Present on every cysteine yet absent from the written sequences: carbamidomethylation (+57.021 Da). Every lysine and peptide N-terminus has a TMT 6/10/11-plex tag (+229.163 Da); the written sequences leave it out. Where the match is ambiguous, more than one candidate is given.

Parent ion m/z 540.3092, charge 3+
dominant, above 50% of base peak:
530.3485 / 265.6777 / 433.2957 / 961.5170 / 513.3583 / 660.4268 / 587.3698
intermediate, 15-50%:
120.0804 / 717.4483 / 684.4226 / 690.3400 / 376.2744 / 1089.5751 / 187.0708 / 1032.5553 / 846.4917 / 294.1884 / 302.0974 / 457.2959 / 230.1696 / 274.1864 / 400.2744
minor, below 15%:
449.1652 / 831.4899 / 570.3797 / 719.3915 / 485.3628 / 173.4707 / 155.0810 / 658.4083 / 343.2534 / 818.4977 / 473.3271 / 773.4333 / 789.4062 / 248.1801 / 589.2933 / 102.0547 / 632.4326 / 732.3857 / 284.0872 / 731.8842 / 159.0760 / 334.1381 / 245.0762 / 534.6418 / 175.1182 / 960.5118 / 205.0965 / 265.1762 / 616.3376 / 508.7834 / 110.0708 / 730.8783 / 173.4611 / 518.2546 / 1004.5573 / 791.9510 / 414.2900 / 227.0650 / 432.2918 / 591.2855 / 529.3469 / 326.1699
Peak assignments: 102.0547 is immonium E | 120.0804 is immonium F | 155.0810 is int. GP | 159.0760 is int. GE-CO | 187.0708 is int. GE | 205.0965 is int. FG | 227.0650 is int. ED-H2O | 230.1696 is tag ion | 245.0762 is int. ED | 265.6777 is y3^2 | 284.0872 is int. GED-H2O | 294.1884 is y4^2 | 302.0974 is int. GED | 334.1381 is int. FGE | 343.2534 is b1 | 376.2744 is y1 | 400.2744 is b2 | 433.2957 is y2 | 449.1652 is int. FGED | 485.3628 is a3 | 513.3583 is b3 | 530.3485 is y3 | 587.3698 is y4 | 632.4326 is a4 | 658.4083 is y5 | 660.4268 is b4 | 717.4483 is b5 | 773.4333 is y6 | 818.4977 is a6 | 846.4917 is b6 | 961.5170 is b7 | 1004.5573 is a8 | 1032.5553 is b8 | 1089.5751 is b9
Peptide: IGIFGEDAGPGK, 0.99
Modifications: only the fixed ones
Molecular formula: C68[13C]8H121N15[15N]2O21
Theoretical neutral mass: 1617.9132 Da
Precursor mass error: -4.6 ppm
Bond coverage: 11 of 11
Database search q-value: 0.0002
Source protein: beta-glucosidase (CTHT_0010430, G0S0L4)
Taxon: Chaetomium thermophilum
Precursor neutral mass: 1617.906 Da

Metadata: Derived from Thermochaetoides thermophila. The study asks how the thermophilic fungus Chaetomium thermophilum adapts to high temperature. Mycelia grown for 3 days at the minimum, optimum and maximum growth temperatures (30, 50 and 55 °C) were compared by TMT-labelled quantitative proteomics and HILIC-enriched N-glycoproteomics. Sample conditions: strain: CGMCC 3.17990; material: mycelium; medium: CCM medium; time: 3 days growth; temperature: 30, 50 and 55 °C mixed in one TMT set; fraction: 3. Cleaved with trypsin. Spectra were acquired by HCD fragmentation; the instrument was Q Exactive Plus.